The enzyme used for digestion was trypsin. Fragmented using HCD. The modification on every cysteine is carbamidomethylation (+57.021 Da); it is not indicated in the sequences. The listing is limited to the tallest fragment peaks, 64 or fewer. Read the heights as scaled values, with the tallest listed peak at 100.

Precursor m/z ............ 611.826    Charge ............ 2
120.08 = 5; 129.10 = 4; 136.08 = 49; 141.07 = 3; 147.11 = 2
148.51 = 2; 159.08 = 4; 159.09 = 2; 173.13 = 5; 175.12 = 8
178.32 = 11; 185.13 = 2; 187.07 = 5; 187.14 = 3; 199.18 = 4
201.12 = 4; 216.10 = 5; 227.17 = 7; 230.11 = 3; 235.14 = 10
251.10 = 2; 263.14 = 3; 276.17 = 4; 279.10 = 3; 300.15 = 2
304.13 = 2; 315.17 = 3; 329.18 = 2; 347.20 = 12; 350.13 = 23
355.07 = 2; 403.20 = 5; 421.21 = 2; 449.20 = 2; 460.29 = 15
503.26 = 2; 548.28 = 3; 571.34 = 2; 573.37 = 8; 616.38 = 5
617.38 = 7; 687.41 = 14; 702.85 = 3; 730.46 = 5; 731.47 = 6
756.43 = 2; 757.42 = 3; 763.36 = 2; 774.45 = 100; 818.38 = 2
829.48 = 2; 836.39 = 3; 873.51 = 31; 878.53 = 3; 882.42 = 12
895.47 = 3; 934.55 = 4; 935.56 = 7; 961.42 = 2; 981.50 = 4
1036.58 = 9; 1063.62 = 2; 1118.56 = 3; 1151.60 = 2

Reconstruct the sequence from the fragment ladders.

The precursor has m/z 611.826 and charge 2+, which gives a neutral mass of 1221.637 Da.

y ladder as read from the C-terminus, with water plus a proton (19.018) as the base:
y1 175.12: +156.10 = R
y2 276.17: +101.05 = T
y3 347.20: +71.03 = A
y4 460.29: +113.09 = L/I
y5 573.37: +113.08 = L/I
y6 687.41: +114.04 = N
y7 774.45: +87.04 = S
y8 873.51: +99.06 = V
y9 1036.58: +163.07 = Y
y10 1151.60: +115.02 = D
Last y ion to MH+: 71.04 = A

Here is the b series, read from the N-terminus and starting from a proton (1.007):
b(n) 187.07: +186.06 = a mass that would fit W, or A + D, or E + G
b(n) 350.13: +163.06 = Y
b(n) 449.20: +99.07 = V
b(n) 763.36: +314.16 = a mass that would fit K + W

matched_peptide = ADYVSNLLATR; calculated_mass = 1221.635 Da. The steps do not tell L from I, so the letters chosen there are not shown by the ladders.

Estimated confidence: 0.99
Annotation:
136.08  Y immonium
159.08  a2
175.12  y1
185.13  internal-LA
187.07  b2
199.18  internal-LL-CO
227.17  internal-LL
235.14  internal-YV-CO
251.10  internal-DY-CO
263.14  internal-YV
276.17  y2
279.10  internal-DY
315.17  internal-SNL
347.20  y3
350.13  b3
421.21  a4
449.20  b4
460.29  y4
573.37  y5
687.41  y6
756.43  y7-H2O
757.42  y7-NH3
763.36  b7
774.45  y7
873.51  y8
1036.58  y9
1151.60  y10